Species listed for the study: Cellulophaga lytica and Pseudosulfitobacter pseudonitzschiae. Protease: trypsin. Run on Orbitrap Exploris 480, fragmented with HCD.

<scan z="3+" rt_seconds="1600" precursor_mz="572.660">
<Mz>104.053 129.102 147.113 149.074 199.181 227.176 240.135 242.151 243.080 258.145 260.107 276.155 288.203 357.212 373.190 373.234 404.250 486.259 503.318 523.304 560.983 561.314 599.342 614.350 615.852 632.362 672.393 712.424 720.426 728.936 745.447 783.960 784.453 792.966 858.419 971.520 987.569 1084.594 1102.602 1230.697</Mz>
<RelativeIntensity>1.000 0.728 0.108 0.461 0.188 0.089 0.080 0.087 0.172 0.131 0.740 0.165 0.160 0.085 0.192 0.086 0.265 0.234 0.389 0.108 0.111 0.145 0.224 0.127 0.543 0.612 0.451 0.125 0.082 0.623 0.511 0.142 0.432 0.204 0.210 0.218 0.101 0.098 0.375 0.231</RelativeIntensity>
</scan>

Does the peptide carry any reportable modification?
No.

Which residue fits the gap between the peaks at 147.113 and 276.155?
The two peaks differ by 129.042; this matches glutamate (E), residue mass 129.043.

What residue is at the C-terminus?
Lysine (K)

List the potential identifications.
- MQIIKDELLEVKEK 0.99

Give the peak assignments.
[(147.11, "y1"), (276.16, "y2"), (404.25, "y3"), (503.32, "y4"), (632.36, "y5"), (745.45, "y6"), (987.57, "y8"), (1102.60, "y9"), (1230.70, "y10"), (615.85, "y10++"), (672.39, "y11++"), (728.94, "y12++"), (792.97, "y13++"), (260.11, "b2"), (373.19, "b3"), (971.52, "b8"), (129.10, "y1-H2O"), (258.15, "y2-H2O"), (614.35, "y5-H2O"), (720.43, "y12-NH3++"), (783.96, "y13-H2O++"), (784.45, "y13-NH3++"), (243.08, "b2-NH3"), (199.18, "int. II-CO"), (227.18, "int. II"), (242.15, "int. QI"), (357.21, "int. IKD"), (486.26, "int. IKDE"), (104.05, "imm M")]